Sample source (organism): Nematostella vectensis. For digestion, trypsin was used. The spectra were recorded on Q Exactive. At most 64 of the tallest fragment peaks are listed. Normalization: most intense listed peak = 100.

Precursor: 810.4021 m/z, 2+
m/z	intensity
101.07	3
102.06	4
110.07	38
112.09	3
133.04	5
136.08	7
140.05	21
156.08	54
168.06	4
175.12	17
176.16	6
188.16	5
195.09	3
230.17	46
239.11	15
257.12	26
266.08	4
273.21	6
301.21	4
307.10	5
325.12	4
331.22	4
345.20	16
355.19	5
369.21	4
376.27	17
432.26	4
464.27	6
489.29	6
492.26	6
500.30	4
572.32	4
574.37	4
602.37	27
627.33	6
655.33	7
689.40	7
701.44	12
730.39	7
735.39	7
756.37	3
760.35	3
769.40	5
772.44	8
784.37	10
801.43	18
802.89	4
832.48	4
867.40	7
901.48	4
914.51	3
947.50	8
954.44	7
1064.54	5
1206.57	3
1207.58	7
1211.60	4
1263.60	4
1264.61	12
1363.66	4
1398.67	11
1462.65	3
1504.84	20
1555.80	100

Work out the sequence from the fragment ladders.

The neutral mass calculated from the precursor m/z 810.4021 and charge 2+ is 1618.790 Da.

y ladder, read from the C-terminal end, beginning with water plus a proton (19.018):
y1 376.27: +357.25 = K(+229.16)
y3 602.37: +226.10 = tentatively E + P, order unknown
y4 689.40: +87.03 = S
From the last y ion to the whole peptide (MH+): 930.40 = a stretch of undetermined residues

b ions read from the N-terminal end; the starting point is a proton (1.007):
b1 345.20: +344.19 = D with the terminal +229.16
b2 492.26: +147.06 = F
b3 655.33: +163.07 = Y
b4 784.37: +129.04 = E

The complement of y 689.40 lies 147.03 from b 784.37: M(+15.99)

From these steps alone: (tmt)-DFYEM(ox)S{226.10}K(tmt).

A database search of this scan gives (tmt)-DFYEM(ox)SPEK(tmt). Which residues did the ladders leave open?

226.10 Da is PE, whose residues add up to 226.095.
Its calculated mass is 1618.795 Da, and the precursor gives 1618.790.

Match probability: 99%
Assignments: 102.06 immonium E | 136.08 immonium Y | 230.17 intact tag | 345.20 b1 | 376.27 y1 | 464.27 a2 | 492.26 b2 | 602.37 y3 | 627.33 a3 | 655.33 b3 | 689.40 y4 | 756.37 a4 | 772.44 y5-CH4SO | 784.37 b4 | 867.40 b5-CH4SO | 901.48 y6-CH4SO | 954.44 b6-CH4SO | 1064.54 y7-CH4SO | 1211.60 y8-CH4SO